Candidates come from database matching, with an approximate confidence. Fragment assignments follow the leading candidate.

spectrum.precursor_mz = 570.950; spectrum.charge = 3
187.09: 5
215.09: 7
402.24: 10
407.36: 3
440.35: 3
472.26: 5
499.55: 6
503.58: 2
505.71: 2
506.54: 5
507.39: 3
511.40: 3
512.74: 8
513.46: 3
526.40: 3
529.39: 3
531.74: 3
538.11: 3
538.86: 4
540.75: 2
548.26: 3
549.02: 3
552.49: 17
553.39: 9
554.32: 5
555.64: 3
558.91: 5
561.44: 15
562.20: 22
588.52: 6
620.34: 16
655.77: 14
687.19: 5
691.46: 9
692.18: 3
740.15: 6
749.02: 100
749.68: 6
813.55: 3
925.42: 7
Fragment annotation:
* 187.09 = a2
* 215.09 = b2
* 472.26 = b5
* 512.74 = b9^2
* 538.86 = y9^2
* 562.20 = b10^2
* 588.52 = y5
* 620.34 = y10^2
* 655.77 = y11^2
* 691.46 = y12^2
* 749.02 = y13^2
Plausible peptides:
* DVDAAYMNK(ox)VELQAK (0.99)
Chemical formula: C73H119N19O26S | Calculated monoisotopic mass: 1709.8294 Da | Stretches of unproven order: D1-V2, M7-K9, E11-K15

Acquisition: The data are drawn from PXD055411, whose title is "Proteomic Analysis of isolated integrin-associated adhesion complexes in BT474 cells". Sample from Homo sapiens. Sample details: strain: BT474; material: isolated integrin-associated adhesion complexes. Mass spectrometer used: LTQ FT. Fragment tolerance: 0.5 m/z.